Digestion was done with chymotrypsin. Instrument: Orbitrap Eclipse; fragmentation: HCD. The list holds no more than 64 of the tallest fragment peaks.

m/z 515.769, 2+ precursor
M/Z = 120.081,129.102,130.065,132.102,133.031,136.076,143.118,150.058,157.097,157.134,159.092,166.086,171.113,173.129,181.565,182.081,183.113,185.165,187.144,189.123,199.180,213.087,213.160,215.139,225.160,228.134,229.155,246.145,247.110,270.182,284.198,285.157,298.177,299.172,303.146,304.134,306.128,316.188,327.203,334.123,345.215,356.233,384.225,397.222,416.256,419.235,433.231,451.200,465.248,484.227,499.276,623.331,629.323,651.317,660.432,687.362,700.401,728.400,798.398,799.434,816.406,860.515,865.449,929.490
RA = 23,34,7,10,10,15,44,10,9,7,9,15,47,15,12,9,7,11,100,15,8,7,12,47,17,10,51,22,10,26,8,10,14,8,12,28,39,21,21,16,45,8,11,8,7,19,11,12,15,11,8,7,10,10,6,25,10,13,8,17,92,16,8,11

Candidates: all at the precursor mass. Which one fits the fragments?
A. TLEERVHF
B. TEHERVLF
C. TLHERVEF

Answer A: TLEERVHF. A count of matched b and y ions gives 11 for A, 5 for B and 7 for C.

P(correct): 99%
Identified fragments: 120.081: immonium F; 166.086: y(1); 187.144: a(2); 215.139: b(2); 303.146: y(2); 316.188: a(3); 433.231: b(7)^2+; 465.248: y(7)^2+; 629.323: b(5); 687.362: y(5); 700.401: a(6); 728.400: b(6); 798.398: y(6)-H2O; 816.406: y(6); 865.449: b(7); 929.490: y(7)